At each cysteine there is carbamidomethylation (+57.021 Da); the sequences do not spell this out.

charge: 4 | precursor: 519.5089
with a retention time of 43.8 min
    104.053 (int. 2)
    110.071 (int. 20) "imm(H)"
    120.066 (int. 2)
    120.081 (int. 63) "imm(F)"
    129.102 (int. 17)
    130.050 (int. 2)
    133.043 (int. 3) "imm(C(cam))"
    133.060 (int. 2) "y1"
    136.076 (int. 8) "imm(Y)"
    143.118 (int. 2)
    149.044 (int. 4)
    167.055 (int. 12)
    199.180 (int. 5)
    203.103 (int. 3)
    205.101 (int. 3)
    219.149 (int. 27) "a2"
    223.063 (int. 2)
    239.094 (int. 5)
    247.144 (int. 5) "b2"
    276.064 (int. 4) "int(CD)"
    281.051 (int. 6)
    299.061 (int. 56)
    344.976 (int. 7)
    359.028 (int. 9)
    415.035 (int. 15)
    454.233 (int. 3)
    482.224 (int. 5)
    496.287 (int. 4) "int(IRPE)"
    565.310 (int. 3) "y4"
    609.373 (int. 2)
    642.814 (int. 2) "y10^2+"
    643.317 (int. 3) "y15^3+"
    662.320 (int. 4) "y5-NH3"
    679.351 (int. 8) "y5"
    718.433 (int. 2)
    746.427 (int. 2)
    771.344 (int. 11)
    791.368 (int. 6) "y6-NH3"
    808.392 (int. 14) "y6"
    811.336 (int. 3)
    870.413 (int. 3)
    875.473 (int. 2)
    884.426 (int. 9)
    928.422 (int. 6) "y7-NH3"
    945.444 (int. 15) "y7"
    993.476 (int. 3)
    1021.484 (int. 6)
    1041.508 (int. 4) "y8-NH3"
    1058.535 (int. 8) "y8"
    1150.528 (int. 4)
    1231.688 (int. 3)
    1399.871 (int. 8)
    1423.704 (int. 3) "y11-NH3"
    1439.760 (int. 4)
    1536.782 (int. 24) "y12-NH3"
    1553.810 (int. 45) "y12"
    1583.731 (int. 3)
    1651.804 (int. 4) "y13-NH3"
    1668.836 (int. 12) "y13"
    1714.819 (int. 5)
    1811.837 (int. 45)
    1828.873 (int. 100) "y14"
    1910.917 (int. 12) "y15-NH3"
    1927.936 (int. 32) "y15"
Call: FVCDIRPEIHENYRIN
Confidence: near certain, 99%
Also possible: none found
Modified residues: only the fixed ones
Elemental formula: C91H139N27O27S
Mass error: +0.5 ppm
Bond coverage: 11 of 15
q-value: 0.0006
From protein: V-type proton ATPase subunit G 1 (Atp6v1g1, Q9CR51)
Taxon: Mus musculus
Precursor neutral mass: 2074.006 Da
Residues the ladder does not order: I5-R6, P7-E8, Y13-I15

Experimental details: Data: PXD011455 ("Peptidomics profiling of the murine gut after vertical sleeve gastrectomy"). Organism(s): Mus musculus. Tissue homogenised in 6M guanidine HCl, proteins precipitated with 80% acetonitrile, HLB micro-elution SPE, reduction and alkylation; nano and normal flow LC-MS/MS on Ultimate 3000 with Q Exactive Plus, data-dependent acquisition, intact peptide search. Recorded for this sample: extract: 80% acetonitrile supernatant, HLB solid phase extraction, reduced and alkylated peptides. These are peptides measured without any protease digest.